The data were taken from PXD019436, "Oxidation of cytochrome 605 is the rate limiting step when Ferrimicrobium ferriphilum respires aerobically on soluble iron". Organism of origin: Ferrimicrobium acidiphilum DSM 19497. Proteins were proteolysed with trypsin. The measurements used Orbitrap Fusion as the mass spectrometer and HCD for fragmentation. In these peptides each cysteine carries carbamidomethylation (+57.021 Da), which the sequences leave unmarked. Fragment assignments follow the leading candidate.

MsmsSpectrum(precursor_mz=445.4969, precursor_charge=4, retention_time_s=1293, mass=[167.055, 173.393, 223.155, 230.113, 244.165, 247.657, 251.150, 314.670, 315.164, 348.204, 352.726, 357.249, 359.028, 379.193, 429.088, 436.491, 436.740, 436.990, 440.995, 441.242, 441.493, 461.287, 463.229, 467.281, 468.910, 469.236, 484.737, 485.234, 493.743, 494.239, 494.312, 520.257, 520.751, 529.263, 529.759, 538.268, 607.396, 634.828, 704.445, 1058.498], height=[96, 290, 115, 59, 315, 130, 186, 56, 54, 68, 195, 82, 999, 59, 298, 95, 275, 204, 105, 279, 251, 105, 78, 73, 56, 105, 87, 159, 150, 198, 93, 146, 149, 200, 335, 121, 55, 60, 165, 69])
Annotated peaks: 244.165 -> y2, 357.249 -> y3, 494.312 -> y4, 247.657 -> y4++, 607.396 -> y5, 704.445 -> y6, 352.726 -> y6++, 467.281 -> y9++, 230.113 -> b2, 538.268 -> b11++, 379.193 -> b7-H2O++, 493.743 -> b10-H2O++, 494.239 -> b10-NH3++, 1058.498 -> b11-NH3, 529.263 -> b11-H2O++, 529.759 -> b11-NH3++, 634.828 -> b13-NH3++, 440.995 -> parent-H2O++++, 441.242 -> parent-NH3++++, 223.155 -> IH-CO internal, 251.150 -> IH internal, 348.204 -> PIH internal, 461.287 -> PIHI internal, 441.493 -> parent-NH3++++ 13C
Possible peptides:
1. QTHGIHTATGAPIHIPK (strong, 90%)
Mods: none | Calculated mass: 1777.9588 Da | Error: -0.1 ppm | Explained intensity: 52% | Protein match: Signal peptidase I (sipT, A0A0D8FXK4) | Protein positions: 135-151 | Measured neutral mass: 1777.958 Da